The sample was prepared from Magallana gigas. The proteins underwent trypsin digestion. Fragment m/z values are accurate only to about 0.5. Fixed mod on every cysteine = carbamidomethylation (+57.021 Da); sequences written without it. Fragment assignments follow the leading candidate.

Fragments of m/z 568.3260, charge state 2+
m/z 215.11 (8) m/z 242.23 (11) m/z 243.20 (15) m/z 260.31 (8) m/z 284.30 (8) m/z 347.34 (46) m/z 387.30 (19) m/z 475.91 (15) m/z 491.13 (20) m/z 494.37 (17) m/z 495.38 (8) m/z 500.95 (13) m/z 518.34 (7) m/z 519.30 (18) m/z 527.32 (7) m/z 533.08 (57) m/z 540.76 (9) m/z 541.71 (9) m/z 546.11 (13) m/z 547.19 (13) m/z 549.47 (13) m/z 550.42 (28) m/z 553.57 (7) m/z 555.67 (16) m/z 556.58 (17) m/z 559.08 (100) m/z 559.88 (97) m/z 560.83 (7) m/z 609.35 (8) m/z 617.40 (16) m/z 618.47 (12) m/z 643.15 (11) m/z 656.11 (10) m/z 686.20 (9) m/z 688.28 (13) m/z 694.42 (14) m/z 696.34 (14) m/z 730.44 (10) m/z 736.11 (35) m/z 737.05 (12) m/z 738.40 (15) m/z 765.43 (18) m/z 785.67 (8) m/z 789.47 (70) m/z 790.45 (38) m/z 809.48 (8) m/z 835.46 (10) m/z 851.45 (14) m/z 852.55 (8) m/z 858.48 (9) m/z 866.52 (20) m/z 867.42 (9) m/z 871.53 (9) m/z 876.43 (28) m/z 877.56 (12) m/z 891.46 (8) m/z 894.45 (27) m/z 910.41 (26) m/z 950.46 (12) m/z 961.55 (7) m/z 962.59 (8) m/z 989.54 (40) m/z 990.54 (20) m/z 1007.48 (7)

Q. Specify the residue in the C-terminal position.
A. Residue: lysine (K).

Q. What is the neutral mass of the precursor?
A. 1134.637 Da, the result of (m/z minus 1.00728) times 2.

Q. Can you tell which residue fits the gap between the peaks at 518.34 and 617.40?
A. The residue mass of valine (V) is 99.07, which matches the gap of 99.06.

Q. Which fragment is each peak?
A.
347.34: y3 +SLK
519.30: y5 +GD
765.43: y7 +FV
518.34: b4
617.40: b5 +V
789.47: b7 +GD
876.43: b8 +S
989.54: b9 +L
242.23: y2-H2O
243.20: y2-NH3
962.59: y9-NH3
858.48: b8-H2O
260.31: y2 or y5²⁺
559.08: precursor-H2O²⁺
790.45: b7 isotope
877.56: b8 isotope
990.54: b9 isotope

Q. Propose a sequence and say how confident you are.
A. RTLFVGDSLK
Match probability: 99%

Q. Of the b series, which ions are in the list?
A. b4, b5, b7, b8 and b9.

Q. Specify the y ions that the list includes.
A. y3, y5 and y7.

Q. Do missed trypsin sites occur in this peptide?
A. Missed after R1; count 1.

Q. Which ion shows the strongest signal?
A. m/z 559.08 corresponds to precursor-H2O²⁺, i.e. the whole peptide after loss of water.